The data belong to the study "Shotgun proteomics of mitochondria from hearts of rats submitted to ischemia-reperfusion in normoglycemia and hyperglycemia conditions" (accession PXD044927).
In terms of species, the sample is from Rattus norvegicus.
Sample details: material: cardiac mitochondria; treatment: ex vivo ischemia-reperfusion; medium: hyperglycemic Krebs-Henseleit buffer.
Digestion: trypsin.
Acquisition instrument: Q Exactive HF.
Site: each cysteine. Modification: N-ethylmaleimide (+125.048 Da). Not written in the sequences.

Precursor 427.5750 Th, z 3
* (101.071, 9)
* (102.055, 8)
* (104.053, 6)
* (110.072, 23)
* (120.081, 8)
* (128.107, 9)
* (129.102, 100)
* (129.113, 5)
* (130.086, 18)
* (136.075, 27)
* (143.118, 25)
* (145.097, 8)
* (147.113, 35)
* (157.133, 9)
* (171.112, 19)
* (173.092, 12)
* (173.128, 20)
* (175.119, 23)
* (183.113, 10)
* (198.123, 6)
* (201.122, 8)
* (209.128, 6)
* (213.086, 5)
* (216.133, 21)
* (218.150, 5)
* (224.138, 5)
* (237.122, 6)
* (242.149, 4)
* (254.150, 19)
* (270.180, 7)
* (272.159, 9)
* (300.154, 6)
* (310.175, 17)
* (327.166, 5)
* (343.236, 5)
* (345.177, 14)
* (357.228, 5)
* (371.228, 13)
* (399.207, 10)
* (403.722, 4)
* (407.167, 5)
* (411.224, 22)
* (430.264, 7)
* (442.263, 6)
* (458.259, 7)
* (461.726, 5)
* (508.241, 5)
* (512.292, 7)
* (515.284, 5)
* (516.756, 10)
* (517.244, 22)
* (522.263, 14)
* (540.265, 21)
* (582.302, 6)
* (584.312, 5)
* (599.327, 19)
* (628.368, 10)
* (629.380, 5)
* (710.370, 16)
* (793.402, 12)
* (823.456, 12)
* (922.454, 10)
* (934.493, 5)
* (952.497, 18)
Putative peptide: LSKELGIETYK
Confidence in the match: almost certain
Monoisotopic mass: 1279.7024 Da | Precursor mass error: +0.6 ppm | Share of listed intensity explained: 50% | Bond coverage: 10 of 10 | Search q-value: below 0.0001 | Protein match: Amine oxidase [flavin-containing] A (Maoa, P21396) | Protein positions: 80-90 | Observed mass: 1279.703 Da | Order not shown by the fragments: none
Fragment annotation: immonium E at 102.055; y1-H2O at 129.102; y1-NH3 at 130.086; immonium Y at 136.075; y1 at 147.113; a2 at 173.128; b2-H2O at 183.113; b2 at 201.122; int ELG at 300.154; y2 at 310.175; int SKE-H2O at 327.166; int SKE at 345.177; b7(2+) at 371.228; y3 at 411.224; a4 at 430.264; b4 at 458.259; y4 at 540.265; y10(2+) at 584.312; b6 at 628.368; y6 at 710.370; y7 at 823.456; y8-H2O at 934.493; y8 at 952.497